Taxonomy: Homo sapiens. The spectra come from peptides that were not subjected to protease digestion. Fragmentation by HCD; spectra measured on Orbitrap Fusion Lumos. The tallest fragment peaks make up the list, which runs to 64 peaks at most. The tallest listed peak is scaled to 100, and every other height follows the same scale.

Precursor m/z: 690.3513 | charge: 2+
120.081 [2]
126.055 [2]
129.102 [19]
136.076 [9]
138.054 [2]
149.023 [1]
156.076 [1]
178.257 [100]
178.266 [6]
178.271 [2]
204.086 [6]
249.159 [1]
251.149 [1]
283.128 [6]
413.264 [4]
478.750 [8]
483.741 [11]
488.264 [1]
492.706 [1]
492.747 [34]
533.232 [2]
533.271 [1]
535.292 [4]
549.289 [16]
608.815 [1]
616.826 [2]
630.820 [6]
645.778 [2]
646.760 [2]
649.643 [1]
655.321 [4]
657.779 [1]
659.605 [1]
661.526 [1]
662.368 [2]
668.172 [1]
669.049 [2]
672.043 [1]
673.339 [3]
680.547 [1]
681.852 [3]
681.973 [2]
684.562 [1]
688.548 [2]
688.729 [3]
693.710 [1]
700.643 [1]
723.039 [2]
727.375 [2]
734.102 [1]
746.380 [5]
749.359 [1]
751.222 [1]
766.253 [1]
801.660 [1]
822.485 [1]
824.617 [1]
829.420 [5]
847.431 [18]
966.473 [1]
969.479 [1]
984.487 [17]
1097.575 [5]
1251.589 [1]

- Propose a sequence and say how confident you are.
  KGSYNPVTHIYT, 0.99

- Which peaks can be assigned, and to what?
  136.076 (imm(Y)) | 283.128 (y2) | 483.741 (b9-18^2+) | 492.747 (b9^2+) | 533.232 (b5-17) | 533.271 (y4) | 549.289 (b10^2+) | 630.820 (b11^2+) | 746.380 (b7) | 829.420 (b8-18) | 847.431 (b8) | 966.473 (b9-18) | 984.487 (b9) | 1097.575 (b10) | 1251.589 (y11)

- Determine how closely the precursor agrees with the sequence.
  The mass error is 0.0 ppm, as the calculated m/z is 690.3513.

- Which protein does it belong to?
  Beta-hexosaminidase subunit alpha (HEXA, P06865), residues 224 to 235.